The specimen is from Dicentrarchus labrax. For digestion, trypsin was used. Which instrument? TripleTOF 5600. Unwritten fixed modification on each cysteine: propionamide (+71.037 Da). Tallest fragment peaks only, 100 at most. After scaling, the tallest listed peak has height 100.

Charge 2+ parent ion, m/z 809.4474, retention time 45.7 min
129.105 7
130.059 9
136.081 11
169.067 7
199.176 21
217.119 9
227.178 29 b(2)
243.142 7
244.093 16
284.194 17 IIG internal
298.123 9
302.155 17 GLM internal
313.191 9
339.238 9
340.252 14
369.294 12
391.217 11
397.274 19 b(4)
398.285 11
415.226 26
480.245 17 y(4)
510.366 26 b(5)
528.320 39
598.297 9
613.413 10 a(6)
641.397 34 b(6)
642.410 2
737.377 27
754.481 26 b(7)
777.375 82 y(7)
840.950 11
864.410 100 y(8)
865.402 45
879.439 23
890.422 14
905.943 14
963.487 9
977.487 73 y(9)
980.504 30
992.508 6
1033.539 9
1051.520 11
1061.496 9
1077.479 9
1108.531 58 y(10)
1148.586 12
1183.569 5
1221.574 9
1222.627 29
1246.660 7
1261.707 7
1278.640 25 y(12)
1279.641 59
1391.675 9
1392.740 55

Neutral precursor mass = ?
M = (m/z − 1.00728) × 2 = 1616.880 Da.

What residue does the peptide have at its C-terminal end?
That is lysine (K).

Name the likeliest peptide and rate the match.
LIIGLMLSPAEFDAK
P(correct): 99%

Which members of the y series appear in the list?
y4, y7, y8, y9, y10 and y12.

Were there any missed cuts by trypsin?
No.

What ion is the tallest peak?
m/z 864.410 is y(8): the last 8 residues (SPAEFDAK), charge 1+.